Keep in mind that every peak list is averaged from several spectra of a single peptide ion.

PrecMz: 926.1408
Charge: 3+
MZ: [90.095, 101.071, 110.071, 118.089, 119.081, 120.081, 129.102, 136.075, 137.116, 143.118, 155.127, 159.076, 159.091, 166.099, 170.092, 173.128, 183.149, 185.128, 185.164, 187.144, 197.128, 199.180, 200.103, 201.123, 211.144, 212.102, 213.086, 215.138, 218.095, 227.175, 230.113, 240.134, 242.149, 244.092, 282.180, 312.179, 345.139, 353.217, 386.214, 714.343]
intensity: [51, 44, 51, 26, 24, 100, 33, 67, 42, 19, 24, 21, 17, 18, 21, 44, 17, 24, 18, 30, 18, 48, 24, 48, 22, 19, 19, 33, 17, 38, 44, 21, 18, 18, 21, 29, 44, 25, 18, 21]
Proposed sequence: TQDVLLVAQYQ[Deamidated]F[Deamidated]DFGLRPSIAYTK[Deamidated], very low; alternatively TQDVLLVAQ[Deamidated]YQF[Deamidated]DFGLRPSIAYTK[Deamidated], very low
Identified fragments (first sequence): [(101.071, "Q immonium"), (120.081, "F immonium"), (136.075, "Y immonium"), (212.102, "b2-18"), (213.086, "b2-17"), (230.113, "b2"), (345.139, "b3")]

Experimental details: The sample material stems from Escherichia coli. Fragmentation was done with HCD.